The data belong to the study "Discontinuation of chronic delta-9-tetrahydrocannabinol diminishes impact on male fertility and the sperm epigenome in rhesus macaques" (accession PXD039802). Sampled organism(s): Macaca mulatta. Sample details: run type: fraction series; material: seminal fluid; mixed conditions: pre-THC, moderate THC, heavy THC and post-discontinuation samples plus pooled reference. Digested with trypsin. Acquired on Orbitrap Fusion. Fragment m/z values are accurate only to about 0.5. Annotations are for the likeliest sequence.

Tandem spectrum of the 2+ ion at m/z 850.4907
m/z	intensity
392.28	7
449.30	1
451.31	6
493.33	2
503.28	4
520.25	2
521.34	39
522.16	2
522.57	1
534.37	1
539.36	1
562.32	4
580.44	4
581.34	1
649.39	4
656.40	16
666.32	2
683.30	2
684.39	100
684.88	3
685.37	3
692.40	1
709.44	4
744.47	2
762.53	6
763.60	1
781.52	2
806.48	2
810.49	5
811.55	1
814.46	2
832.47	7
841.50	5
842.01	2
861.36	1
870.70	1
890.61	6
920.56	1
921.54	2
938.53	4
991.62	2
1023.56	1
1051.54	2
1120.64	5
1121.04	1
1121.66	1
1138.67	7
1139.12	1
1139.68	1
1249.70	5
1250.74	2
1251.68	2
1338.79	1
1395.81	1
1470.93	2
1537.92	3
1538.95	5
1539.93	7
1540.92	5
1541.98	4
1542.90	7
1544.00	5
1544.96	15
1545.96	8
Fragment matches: 451.31 y1 | 580.44 y2 | 581.34 y2 isotope | 649.39 b4 | 709.44 y3 | 744.47 b5-H2O | 762.53 b5 | 763.60 b5 isotope | 810.49 y4 | 811.55 y4 isotope | 841.50 precursor-H2O^2 | 890.61 b6 | 921.54 y5-NH3 | 938.53 y5 | 991.62 b7 | 1138.67 y7 | 1249.70 b9 | 1250.74 b9 isotope | 1251.68 y8
Peptide call: [TMTpro]-GSISIQTEEK[TMTpro]
Estimated confidence: secure, 99%
Other possibilities: nothing close
Share of listed intensity explained: 19%
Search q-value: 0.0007